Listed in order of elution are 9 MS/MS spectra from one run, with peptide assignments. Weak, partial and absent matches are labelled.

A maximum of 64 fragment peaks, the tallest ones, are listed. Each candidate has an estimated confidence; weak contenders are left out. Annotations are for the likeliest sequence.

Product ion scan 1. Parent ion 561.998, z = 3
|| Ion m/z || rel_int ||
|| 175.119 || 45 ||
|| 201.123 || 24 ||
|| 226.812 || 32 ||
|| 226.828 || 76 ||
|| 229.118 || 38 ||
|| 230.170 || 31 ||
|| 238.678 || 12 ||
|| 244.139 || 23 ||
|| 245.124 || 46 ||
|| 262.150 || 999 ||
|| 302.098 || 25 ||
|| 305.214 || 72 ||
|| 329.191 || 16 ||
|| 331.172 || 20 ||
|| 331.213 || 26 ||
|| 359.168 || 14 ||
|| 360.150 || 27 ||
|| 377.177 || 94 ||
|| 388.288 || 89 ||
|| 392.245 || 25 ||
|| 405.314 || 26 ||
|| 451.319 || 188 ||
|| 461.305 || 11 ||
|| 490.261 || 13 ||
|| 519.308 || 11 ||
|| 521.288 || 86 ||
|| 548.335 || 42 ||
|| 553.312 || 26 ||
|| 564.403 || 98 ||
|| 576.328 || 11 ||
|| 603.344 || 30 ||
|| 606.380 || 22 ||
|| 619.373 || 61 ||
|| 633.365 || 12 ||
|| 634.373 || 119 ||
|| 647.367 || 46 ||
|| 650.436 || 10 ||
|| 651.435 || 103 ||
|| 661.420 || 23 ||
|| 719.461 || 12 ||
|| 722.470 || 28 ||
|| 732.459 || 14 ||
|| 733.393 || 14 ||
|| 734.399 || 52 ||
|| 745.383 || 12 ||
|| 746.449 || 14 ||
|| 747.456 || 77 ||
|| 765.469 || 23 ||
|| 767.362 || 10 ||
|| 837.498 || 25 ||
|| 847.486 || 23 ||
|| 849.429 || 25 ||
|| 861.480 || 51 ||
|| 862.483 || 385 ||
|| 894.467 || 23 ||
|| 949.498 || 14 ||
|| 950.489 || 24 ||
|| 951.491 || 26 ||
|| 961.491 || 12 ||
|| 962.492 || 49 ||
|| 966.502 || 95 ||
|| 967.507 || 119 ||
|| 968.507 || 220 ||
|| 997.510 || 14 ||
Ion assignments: y1+ (451.32) | y2+ (564.40) | y3+ (651.44) | y4+ (722.47) | y5+ (837.50) | b2+ (229.12) | b3+ (661.42) | b3++ (331.21) | b4+ (732.46) | b5+ (847.49) | a2+ (201.12) | cleaved tag (305.21)
Likeliest peptide: LDK[TMTpro]ADDASLK[TMTpro]
Confidence: strong
Protein: DNA-directed RNA polymerase subunit beta (rpoB, Q6MJ09)
Location: 1198-1207
Taxon: Bdellovibrio bacteriovorus
Measured neutral mass: 1682.972 Da

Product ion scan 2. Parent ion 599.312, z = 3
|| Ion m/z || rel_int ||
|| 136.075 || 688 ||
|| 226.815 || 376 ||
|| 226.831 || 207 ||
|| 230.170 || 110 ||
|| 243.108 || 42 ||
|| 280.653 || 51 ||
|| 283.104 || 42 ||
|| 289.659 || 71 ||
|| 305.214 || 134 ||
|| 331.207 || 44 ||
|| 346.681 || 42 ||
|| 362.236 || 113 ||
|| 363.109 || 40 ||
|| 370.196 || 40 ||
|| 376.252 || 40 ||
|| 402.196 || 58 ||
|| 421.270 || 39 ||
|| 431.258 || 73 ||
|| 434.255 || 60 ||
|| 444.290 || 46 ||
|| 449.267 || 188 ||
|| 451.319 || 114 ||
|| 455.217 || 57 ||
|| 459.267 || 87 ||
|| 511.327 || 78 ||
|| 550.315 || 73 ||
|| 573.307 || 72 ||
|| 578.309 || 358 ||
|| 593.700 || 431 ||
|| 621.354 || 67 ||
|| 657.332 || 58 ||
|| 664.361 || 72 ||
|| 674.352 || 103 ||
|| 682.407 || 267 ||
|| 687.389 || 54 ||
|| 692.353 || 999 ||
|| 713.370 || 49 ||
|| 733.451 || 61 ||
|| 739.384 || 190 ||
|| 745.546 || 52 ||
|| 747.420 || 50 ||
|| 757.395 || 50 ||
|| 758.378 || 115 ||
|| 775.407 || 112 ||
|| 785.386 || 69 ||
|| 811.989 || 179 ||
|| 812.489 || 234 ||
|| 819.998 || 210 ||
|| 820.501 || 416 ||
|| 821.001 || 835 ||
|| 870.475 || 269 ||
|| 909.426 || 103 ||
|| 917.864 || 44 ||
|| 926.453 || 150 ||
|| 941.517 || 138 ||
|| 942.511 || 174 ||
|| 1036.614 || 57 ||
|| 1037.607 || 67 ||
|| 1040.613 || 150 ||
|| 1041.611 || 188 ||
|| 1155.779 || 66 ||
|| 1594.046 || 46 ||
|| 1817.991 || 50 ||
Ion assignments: y3+ (331.21) | y4+ (459.27) | y5+ (573.31) | y6+ (674.35) | y7+ (757.40) | y8+ (870.48) | y9+ (941.52) | b1+ (362.24) | b2+ (449.27) | b3+ (578.31) | b4+ (692.35) | b6+ (926.45) | y6-NH3+ (657.33) | y7-H2O+ (739.38) | y7-H2O++ (370.20) | b2-H2O+ (431.26) | b6-NH3+ (909.43) | a2+ (421.27) | a3+ (550.32) | a4+ (664.36) | int NQ (243.11) | Y immonium (136.08) | cleaved tag (305.21)
Likeliest peptide: [TMTpro]-GSENYALT[Dehydrated]TNQGVR
Confidence: moderate
Measured neutral mass: 1794.914 Da

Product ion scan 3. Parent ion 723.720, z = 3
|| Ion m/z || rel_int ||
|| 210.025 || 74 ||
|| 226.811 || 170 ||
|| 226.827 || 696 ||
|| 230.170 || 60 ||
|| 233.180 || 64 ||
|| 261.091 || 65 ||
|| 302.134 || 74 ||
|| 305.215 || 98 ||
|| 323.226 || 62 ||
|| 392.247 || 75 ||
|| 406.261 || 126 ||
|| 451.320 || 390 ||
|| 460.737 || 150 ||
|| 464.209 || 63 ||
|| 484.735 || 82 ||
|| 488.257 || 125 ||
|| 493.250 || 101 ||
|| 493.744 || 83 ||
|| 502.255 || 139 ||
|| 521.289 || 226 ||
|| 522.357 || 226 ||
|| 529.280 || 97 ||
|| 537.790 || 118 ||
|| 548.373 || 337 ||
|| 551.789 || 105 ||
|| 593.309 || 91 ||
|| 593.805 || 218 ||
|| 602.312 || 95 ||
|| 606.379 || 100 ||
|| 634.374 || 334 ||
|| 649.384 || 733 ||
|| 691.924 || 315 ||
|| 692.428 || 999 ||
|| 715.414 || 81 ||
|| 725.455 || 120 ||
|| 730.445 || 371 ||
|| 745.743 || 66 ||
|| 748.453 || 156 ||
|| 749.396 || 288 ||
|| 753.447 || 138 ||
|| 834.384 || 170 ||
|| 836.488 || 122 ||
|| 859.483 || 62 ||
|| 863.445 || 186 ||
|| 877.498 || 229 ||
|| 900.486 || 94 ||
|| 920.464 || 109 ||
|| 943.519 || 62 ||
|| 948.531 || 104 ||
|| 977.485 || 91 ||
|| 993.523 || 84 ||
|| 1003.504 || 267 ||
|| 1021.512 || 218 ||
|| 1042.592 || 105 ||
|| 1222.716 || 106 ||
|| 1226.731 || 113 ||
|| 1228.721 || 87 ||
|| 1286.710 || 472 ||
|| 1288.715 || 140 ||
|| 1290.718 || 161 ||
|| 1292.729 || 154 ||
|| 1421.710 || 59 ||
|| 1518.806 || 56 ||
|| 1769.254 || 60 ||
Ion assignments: y1+ (451.32) | y3+ (649.38) | y4+ (748.45) | y5+ (877.50) | y6+ (948.53) | y14+++ (593.31) | b1+ (392.25) | b2+ (521.29) | b3+ (634.37) | b4+ (749.40) | b5+ (863.45) | b6+ (920.46) | b7+ (1021.51) | b11+ (1421.71) | y4-H2O+ (730.45) | y5-H2O+ (859.48) | y10-H2O+ (1288.72) | b7-H2O+ (1003.50) | a3+ (606.38) | a7+ (993.52) | int TAE (302.13) | cleaved tag (305.22)
Likeliest peptide: [TMTpro]-SELDNGTVTAEVES[Dehydrated]K[TMTpro]
Confidence: weak
Close rivals: [TMTpro]-SELDNGTVTAEVE[Dehydrated]SK[TMTpro] (weak)
Protein: Major outer membrane protein (Bd0427, Q6MQN4)
Location: 176-190
Taxon: Bdellovibrio bacteriovorus
Measured neutral mass: 2168.138 Da

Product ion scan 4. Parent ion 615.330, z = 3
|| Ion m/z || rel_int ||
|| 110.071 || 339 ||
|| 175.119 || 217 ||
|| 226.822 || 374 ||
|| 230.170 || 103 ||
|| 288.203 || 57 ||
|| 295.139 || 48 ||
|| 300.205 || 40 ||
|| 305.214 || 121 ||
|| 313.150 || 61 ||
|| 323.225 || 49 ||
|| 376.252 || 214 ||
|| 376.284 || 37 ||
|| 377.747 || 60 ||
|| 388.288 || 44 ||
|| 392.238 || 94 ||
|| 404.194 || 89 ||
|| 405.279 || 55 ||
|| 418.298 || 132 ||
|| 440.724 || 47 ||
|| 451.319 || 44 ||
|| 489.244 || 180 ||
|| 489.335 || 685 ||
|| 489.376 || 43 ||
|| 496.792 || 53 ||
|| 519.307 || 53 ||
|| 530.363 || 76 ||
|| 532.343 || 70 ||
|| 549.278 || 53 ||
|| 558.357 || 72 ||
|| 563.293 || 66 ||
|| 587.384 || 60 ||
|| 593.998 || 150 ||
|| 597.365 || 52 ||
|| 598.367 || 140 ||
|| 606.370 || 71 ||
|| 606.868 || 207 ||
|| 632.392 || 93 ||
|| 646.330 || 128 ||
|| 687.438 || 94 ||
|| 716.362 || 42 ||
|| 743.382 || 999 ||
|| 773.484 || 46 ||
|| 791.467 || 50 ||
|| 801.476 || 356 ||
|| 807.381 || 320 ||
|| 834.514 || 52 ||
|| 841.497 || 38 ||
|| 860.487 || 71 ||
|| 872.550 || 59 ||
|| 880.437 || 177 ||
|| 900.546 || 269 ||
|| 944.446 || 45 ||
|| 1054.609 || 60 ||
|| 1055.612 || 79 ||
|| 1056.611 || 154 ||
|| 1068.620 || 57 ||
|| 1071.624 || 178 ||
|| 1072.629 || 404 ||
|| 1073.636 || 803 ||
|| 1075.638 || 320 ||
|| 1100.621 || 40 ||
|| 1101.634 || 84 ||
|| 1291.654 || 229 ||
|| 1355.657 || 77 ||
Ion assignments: y1+ (175.12) | y2+ (288.20) | y4+ (563.29) | y6+ (807.38) | y6++ (404.19) | y7+ (944.45) | y11+ (1355.66) | b1+ (376.25) | b2+ (489.34) | b4+ (687.44) | b5+ (801.48) | b6+ (900.55) | b7++ (519.31) | y3-NH3+ (489.24) | y5-CH4SO+ (646.33) | y6-CH4SO+ (743.38) | y7-CH4SO+ (880.44) | y11-CH4SO+ (1291.65) | a5+ (773.48) | a6+ (872.55) | precursor-CH4SO+++ (594.00) | int PTN-H2O (295.14) | int PTN (313.15) | int PTNVH (549.28) | H immonium (110.07) | cleaved tag (305.21)
Likeliest peptide: [TMTpro]-AIPTNVHPM[Oxidation]GW[Dioxidation]LR
Confidence: strong
Protein: Citrate synthase (citZ, Q6MQB4)
Location: 90-102
Taxon: Bdellovibrio bacteriovorus
Measured neutral mass: 1842.968 Da

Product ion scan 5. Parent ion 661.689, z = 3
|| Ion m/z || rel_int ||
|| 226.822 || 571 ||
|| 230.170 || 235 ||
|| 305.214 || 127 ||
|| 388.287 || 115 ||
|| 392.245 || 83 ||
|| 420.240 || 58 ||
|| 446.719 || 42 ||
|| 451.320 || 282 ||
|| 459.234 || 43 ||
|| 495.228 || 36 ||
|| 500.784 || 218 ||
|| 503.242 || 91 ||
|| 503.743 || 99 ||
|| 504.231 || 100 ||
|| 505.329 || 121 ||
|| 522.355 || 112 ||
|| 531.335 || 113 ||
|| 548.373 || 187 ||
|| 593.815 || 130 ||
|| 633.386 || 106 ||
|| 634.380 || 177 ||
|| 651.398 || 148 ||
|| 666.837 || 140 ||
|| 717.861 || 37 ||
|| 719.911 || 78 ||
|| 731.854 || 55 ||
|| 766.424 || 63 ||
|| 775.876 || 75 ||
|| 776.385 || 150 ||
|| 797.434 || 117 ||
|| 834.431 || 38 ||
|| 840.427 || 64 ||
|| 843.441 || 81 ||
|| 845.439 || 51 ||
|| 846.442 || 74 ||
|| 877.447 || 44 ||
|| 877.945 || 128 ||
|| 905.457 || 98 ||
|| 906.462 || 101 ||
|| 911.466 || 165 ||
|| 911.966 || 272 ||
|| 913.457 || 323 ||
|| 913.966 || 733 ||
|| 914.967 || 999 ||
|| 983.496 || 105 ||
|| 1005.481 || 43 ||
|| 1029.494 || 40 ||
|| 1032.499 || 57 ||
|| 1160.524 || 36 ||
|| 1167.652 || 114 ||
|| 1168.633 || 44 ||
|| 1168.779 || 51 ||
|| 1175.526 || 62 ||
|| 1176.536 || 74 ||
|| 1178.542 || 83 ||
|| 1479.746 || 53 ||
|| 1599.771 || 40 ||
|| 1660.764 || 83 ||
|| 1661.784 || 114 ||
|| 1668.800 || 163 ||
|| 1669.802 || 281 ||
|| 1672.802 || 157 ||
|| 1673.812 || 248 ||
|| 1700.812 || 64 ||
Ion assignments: y1+ (451.32) | y2+ (522.36) | y3+ (651.40) | y4+ (766.42) | y8++ (593.82) | b1+ (392.25) | b2+ (505.33) | b4+ (797.43) | b6+ (1005.48) | y3-H2O+ (633.39) | cleaved tag (305.21)
Likeliest peptide: [TMTpro]-SLYEADLVDEAK[TMTpro], carrying a sodium ion in place of a proton (+21.982 Da) at an undetermined site
Confidence: strong
Measured neutral mass: 1982.045 Da

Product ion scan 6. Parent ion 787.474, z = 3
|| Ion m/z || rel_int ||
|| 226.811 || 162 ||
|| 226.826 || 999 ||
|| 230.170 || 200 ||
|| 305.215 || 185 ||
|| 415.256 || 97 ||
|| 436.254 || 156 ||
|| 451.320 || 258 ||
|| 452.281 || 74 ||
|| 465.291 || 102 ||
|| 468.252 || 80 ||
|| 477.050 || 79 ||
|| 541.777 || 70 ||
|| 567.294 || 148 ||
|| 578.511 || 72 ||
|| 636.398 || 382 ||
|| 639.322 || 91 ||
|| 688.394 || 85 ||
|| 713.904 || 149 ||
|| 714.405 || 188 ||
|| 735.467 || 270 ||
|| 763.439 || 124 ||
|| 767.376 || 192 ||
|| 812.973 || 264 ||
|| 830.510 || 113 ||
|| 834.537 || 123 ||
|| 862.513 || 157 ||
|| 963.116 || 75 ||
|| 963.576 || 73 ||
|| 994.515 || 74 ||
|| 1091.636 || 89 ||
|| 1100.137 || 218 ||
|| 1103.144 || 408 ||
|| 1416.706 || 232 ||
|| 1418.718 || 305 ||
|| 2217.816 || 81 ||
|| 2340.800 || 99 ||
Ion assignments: y1+ (451.32) | y3+ (636.40) | y4+ (735.47) | y5+ (834.54) | b1+ (436.25) | b2+ (567.29) | b4+ (767.38) | b7++ (713.90) | b8++ (763.44) | b9++ (812.97) | b10++ (862.51) | cleaved tag (305.22) | b7++ M+1 (714.41)
Likeliest peptide: [TMTpro]-MMAEINK[TMTpro]VVVGQK[TMTpro] as its M+1 isotope
Confidence: very strong
Protein: Putative Mg chelatase (Bd2797, Q6MJI0)
Location: 43-55
Taxon: Bdellovibrio bacteriovorus
Measured neutral mass: 2359.400 Da (M+1 peak)

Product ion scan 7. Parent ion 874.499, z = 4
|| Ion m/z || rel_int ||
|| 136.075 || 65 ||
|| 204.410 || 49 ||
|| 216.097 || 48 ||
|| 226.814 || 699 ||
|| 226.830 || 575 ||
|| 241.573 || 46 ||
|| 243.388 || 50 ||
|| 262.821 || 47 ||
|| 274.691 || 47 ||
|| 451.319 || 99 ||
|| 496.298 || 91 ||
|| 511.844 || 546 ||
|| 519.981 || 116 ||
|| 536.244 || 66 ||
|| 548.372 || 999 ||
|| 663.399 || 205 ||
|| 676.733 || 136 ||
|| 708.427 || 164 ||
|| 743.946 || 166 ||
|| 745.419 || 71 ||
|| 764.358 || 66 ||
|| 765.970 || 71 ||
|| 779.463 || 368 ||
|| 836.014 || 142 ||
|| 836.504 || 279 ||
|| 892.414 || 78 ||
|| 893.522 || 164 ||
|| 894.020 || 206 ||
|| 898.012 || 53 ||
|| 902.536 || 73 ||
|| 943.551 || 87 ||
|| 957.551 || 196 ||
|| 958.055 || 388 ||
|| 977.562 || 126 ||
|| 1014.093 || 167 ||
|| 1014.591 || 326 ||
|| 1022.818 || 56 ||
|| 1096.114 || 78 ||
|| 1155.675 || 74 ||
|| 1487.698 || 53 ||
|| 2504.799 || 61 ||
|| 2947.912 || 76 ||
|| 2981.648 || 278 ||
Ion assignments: y1+ (451.32) | y2+ (548.37) | y2++ (274.69) | y3+ (663.40) | y6+ (977.56) | b4++ (511.84) | b8++ (708.43) | b9++ (743.95) | b10++ (779.46) | b11++ (836.01) | b12++ (893.52) | b13++ (957.55) | b14++ (1014.09) | int SQ (216.10) | int PE[Dehydrated]GQAA (536.24) | Y immonium (136.08) | b12++ M+1 (894.02) | b13++ M+1 (958.06) | b14++ M+1 (1014.59)
Likeliest peptide: [TMTpro]-ATLK[TMTpro]PE[Dehydrated]GQAALDQLYSQLSNLDPK[TMTpro]
Confidence: moderate
Measured neutral mass: 3493.967 Da

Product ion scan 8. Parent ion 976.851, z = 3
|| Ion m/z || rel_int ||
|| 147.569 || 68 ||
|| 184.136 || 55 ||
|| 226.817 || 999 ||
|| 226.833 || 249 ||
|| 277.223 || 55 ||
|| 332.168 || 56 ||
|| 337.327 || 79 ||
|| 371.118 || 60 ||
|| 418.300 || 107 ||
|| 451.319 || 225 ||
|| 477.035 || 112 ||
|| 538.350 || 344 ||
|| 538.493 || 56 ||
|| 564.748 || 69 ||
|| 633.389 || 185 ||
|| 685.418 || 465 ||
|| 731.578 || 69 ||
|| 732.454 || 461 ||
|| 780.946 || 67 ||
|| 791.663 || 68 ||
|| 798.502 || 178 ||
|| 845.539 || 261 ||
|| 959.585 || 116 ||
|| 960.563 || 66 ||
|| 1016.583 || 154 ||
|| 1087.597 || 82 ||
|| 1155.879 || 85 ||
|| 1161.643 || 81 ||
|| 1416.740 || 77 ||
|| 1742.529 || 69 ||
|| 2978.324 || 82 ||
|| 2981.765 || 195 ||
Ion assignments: y1+ (451.32) | y2+ (538.35) | y3+ (685.42) | y4+ (798.50) | y6+ (1016.58) | y7+ (1087.60) | y11+ (1416.74) | b1+ (418.30) | b3+ (633.39) | b4+ (732.45) | b5+ (845.54) | b6+ (960.56) | b8+ (1161.64)
Likeliest peptide: [TMTpro]-ITNVIN[Deamidated]NSFGFGGTNASMIFSK[TMTpro]
Confidence: weak
Close rivals: [TMTpro]-ITNVINN[Deamidated]SFGFGGTNASMIFSK[TMTpro] (weak)
Protein: 3-oxoacyl-[acyl-carrier-protein] synthase 2 (fabF, Q6MLJ9)
Location: 399-420
Taxon: Bdellovibrio bacteriovorus
Measured neutral mass: 2927.531 Da

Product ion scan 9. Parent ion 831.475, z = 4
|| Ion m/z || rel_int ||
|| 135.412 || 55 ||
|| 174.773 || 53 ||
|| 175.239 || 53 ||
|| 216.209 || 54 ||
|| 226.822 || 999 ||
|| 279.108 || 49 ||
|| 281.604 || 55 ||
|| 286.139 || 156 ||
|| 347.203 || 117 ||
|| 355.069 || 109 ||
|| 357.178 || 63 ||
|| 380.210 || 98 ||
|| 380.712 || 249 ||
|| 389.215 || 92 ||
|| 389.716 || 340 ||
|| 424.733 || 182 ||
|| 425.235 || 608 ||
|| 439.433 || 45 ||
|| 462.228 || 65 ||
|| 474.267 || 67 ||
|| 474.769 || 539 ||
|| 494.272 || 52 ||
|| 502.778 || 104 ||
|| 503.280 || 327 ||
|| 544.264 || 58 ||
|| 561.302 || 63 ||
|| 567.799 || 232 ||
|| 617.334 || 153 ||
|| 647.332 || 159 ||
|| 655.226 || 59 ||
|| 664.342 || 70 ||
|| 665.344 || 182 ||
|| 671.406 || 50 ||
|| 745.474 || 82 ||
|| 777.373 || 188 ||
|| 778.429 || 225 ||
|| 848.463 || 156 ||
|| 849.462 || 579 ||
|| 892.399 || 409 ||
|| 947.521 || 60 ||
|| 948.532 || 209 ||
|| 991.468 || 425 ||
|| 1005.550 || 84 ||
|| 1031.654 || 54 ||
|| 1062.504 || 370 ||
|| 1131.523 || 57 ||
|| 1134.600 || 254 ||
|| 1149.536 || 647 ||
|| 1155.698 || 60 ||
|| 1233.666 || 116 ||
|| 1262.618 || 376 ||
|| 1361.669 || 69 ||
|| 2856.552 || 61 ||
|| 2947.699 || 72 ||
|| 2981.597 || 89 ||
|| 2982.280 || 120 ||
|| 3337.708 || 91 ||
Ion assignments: no assignments
Likeliest peptide: no reliable match
Measured neutral mass: 3321.871 Da

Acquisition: Peptides were produced with trypsin as the protease. Measured on Orbitrap Fusion Lumos.